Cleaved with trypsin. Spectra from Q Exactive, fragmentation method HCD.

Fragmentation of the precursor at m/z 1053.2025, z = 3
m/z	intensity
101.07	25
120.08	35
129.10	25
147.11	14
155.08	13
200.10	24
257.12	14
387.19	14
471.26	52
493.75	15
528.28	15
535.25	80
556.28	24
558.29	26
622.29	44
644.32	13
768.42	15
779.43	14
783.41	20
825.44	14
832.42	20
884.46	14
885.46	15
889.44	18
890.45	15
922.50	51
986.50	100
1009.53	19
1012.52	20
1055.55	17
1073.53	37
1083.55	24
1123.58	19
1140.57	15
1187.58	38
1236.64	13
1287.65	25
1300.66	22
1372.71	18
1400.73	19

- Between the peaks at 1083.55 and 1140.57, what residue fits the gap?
  With a residue mass of 57.02, glycine (G) matches the gap of 57.02.

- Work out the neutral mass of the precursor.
  3156.586 Da, from (m/z − 1.00728) × 3.

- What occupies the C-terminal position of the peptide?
  That is lysine (K).

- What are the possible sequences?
  GRDAGVGGLTQAGFLSGELALNSPGPLSPSGM[+15.9949]K 95%

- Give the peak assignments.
  m/z 147.11: y1+
m/z 535.25: y5+
m/z 622.29: y6+
m/z 832.42: y8+
m/z 889.44: y9+
m/z 986.50: y10+
m/z 493.75: y10++
m/z 1073.53: y11+
m/z 1187.58: y12+
m/z 1300.66: y13+
m/z 556.28: b6+
m/z 783.41: b9+
m/z 884.46: b10+
m/z 1012.52: b11+
m/z 1083.55: b12+
m/z 1140.57: b13+
m/z 1287.65: b14+
m/z 644.32: b14++
m/z 1400.73: b15+
m/z 129.10: y1-H2O+
m/z 471.26: y5-CH4SO+
m/z 558.29: y6-CH4SO+
m/z 825.44: y9-CH4SO+
m/z 922.50: y10-CH4SO+
m/z 1009.53: y11-CH4SO+
m/z 1123.58: y12-CH4SO+
m/z 1055.55: a12+
m/z 155.08: int. PG
m/z 200.10: int. QA
m/z 257.12: int. QAG
m/z 387.19: int. LSGE
m/z 101.07: imm(Q)
m/z 120.08: imm(F)
m/z 885.46: b10+ iso1

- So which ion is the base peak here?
  Assignment for m/z 986.50: y10+, i.e. the last 10 residues (PGPLSPSGMK), charge 1+.

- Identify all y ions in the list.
  y1, y5, y6, y8, y9, y10, y11, y12 and y13.

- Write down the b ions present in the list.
  b6, b9, b10, b11, b12, b13, b14 and b15.

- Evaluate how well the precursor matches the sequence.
  That is an error of -0.5 ppm, since the calculated m/z is 1053.2031.